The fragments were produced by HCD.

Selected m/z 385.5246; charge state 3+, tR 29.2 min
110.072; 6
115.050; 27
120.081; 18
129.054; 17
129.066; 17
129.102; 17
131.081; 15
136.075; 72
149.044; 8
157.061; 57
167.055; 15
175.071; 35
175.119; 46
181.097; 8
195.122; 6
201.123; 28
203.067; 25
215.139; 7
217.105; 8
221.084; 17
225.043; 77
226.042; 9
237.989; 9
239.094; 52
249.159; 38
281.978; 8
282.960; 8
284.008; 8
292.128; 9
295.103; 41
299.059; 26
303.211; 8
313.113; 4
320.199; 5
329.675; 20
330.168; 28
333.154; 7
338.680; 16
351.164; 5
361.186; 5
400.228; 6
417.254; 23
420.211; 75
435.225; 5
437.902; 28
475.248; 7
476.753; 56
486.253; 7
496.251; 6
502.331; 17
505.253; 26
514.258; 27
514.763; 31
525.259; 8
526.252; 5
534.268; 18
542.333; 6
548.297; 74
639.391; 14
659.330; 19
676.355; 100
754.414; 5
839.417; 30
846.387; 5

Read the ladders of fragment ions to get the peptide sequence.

Precursor (3+) at m/z 385.5246: neutral mass 1153.552 Da.

y series | from C-terminus | start H2O + H+ (19.018):
y1 175.119: +156.101 = R
y2 303.211: +128.092 = K
y3 417.254: +114.043 = N
y4 548.297: +131.043 = M
y5 676.355: +128.058 = Q
y6 839.417: +163.062 = Y
Taking the last y ion from MH+ leaves 315.14 = residues not identified by this step

These singly charged ions give only part of the sequence: <gap 315.14>YQMNKR.

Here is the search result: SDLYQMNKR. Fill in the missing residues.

Gap 315.14 -> SDL (315.143)
The whole peptide comes to 1153.555 Da, against 1153.552 measured.

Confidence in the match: 0.99
Identified fragments: imm Y (136.075); a2 (175.071); y1 (175.119); b2 (203.067); int YQ (292.128); y2 (303.211); y5-NH3(2+) (330.168); y5(2+) (338.680); y3-NH3 (400.228); y3 (417.254); y6(2+) (420.211); y7(2+) (476.753); y8-H2O(2+) (525.259); y8(2+) (534.268); y4 (548.297); y5-NH3 (659.330); y5 (676.355); y6 (839.417)